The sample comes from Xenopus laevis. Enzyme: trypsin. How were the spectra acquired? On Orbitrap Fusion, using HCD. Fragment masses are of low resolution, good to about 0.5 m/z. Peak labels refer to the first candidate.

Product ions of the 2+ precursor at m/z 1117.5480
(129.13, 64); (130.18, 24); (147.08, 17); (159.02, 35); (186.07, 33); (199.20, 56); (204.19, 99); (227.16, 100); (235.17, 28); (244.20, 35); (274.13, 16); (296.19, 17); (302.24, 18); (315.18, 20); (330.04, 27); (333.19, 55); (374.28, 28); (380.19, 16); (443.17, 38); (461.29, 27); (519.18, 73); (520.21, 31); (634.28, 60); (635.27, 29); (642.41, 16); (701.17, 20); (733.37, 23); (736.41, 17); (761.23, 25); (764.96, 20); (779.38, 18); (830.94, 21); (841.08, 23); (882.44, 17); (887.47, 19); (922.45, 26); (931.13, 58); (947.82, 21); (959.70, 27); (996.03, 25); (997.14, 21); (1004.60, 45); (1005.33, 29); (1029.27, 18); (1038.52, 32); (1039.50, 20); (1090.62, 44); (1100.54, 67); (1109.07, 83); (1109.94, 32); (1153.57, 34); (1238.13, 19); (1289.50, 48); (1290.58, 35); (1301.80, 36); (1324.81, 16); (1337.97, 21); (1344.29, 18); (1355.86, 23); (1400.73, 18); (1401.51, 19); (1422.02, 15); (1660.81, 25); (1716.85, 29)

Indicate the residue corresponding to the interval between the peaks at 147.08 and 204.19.
A residue mass of 57.02, that of glycine (G), matches the observed gap of 57.11.

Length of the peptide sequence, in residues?
Its length is 19 residues.

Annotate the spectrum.
147.08 = y1, 204.19 = y2, 333.19 = y3, 519.18 = y4, 634.28 = y5, 733.37 = y6, 1038.52 = y9, 1289.50 = y11, 1660.81 = y14, 830.94 = y14^2, 887.47 = y15^2, 931.13 = y16^2, 1004.60 = y17^2, 227.16 = b2, 374.28 = b3, 461.29 = b4, 129.13 = y1-H2O, 186.07 = y2-H2O, 315.18 = y3-H2O, 764.96 = y13-H2O^2, 443.17 = b4-H2O, 199.20 = a2, 159.02 = immonium W, 520.21 = y4 13C, 635.27 = y5 13C, 1039.50 = y9 13C, 1290.58 = y11 13C

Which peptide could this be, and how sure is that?
IIFSLNEQHNGTFVDWEGK (0.99)

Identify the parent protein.
MGC131374 protein (MGC147117.S, Q3KPR2), residues 229 to 247.

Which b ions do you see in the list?
b2, b3 and b4.

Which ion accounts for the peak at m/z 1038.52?
What appears at m/z 1038.52 is y9, namely the last 9 residues (GTFVDWEGK), charge 1+.